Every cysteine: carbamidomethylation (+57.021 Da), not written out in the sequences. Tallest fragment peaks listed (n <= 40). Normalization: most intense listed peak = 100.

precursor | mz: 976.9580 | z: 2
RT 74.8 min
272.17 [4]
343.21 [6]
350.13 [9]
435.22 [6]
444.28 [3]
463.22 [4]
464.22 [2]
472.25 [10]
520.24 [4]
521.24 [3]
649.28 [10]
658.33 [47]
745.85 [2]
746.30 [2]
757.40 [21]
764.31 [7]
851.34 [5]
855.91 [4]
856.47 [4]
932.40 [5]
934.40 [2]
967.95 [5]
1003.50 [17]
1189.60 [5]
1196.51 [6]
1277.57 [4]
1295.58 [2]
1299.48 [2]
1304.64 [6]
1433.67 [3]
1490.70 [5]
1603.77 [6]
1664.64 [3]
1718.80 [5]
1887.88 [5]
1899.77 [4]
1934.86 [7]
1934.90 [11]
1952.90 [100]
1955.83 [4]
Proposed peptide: FSDIGEDSVM(+15.99)VVWEAPR
Estimated confidence: almost certain, 99%
Modified residues: oxidation on M10 | Calculated mass: 1951.8986 Da | Intensity explained: 86% | Cleavages seen: 14 of 16 | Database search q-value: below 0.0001 | Precursor neutral mass: 1951.901 Da | Stretches of unproven order: F1-S2, P16-R17
Ion assignments: {"y2": 272.17, "y3": 343.21, "b3": 350.13, "a4": 435.22, "b4": 463.22, "y4": 472.25, "b5": 520.24, "b6": 649.28, "y5": 658.33, "y13++": 745.85, "b7-H2O": 746.30, "y6": 757.40, "b7": 764.31, "b8": 851.34, "y7": 856.47, "b9-H2O": 932.40, "prec-H2O++": 967.95, "y8": 1003.50, "y10": 1189.60, "b11": 1196.51, "b12-H2O": 1277.57, "b12": 1295.58, "y11": 1304.64, "y12": 1433.67, "y13": 1490.70, "y14": 1603.77, "y15": 1718.80, "prec": 1952.90}

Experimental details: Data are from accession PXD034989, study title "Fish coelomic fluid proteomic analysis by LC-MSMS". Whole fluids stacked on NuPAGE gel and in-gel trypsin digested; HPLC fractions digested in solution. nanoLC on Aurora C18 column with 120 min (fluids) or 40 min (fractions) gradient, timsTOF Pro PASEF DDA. Cleavage enzyme: trypsin. The instrument used was timsTOF Pro.